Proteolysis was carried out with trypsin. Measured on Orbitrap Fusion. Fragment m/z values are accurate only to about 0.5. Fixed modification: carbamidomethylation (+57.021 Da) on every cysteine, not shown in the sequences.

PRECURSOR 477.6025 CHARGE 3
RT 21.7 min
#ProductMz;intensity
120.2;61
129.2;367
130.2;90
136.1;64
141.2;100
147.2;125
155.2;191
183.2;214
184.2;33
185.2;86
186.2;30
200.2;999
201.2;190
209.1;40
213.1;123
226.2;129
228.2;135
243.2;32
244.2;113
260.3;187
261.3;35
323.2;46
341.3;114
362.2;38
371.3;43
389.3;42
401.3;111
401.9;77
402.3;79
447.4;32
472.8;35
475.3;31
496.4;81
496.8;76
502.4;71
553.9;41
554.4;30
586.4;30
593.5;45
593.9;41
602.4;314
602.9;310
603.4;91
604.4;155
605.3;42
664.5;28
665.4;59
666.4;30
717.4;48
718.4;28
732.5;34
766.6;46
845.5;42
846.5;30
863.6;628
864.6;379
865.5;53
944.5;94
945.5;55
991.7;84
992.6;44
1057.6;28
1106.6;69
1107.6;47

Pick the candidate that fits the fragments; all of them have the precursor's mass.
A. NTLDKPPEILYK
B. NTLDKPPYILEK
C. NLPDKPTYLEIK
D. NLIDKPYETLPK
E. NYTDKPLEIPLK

Result: C, NLPDKPTYLEIK.

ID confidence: very high, 99%
Peak labels: 129.2 y1-H2O; 136.1 Imm-Y; 147.2 y1; 200.2 a2; 228.2 b2; 243.2 y2-NH3; 260.3 y2; 371.3 y3-H2O; 389.3 y3; 496.4 y8²⁺; 502.4 y4; 553.9 y9²⁺; 586.4 b10²⁺; 602.4 y10²⁺; 845.5 y7-H2O; 863.6 y7; 864.6 y7 13C; 991.7 y8; 992.6 y8 13C; 1106.6 y9; 1107.6 y9 13C